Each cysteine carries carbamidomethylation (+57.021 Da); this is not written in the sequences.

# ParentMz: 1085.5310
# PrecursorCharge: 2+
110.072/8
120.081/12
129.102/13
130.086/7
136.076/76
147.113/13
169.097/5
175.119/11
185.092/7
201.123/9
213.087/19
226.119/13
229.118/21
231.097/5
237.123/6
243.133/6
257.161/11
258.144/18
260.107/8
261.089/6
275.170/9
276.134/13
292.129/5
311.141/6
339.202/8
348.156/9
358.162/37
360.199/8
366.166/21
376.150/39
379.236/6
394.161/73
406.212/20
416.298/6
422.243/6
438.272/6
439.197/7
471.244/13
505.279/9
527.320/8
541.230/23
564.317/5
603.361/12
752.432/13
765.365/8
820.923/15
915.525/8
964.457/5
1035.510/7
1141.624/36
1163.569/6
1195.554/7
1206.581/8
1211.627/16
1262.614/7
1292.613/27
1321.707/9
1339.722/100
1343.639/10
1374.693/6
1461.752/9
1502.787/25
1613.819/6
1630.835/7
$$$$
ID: LDELVEQHAQEIMEVMQK
Posterior probability: 99%
Modifications: none | Molecular formula: C92H152N24O32S2 | Calculated monoisotopic mass: 2169.0446 Da | Share of listed intensity explained: 27% | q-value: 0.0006 | Order not shown by the fragments: L1-D2, V5-Q7, M13-E14
Identified fragments: y1 = 147.113, y2 = 275.170, y3 = 406.212, y4 = 505.279, y6 = 765.365, y10 = 1206.581, y11 = 1343.639, b2 = 229.118, b3 = 358.162, b4 = 471.244, b9 = 1035.510, b10 = 1163.569, b11 = 1292.613, y1-H2O = 129.102, y1-NH3 = 130.086, y2-H2O = 257.161, y2-NH3 = 258.144, a2 = 201.123, Imm-H = 110.072

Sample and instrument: The study's record names Spodoptera frugiperda and Trichoplusia ni. Conditions of this sample: strain: Sf21; material: cells; extract: tryptic peptides, high pH reversed-phase prefractionated; method: MaxQuant Andromeda peak list, HCD FTMS. Proteins were proteolysed with trypsin. Fragment peaks have been charge-reduced to 1+ wherever their charge could be determined.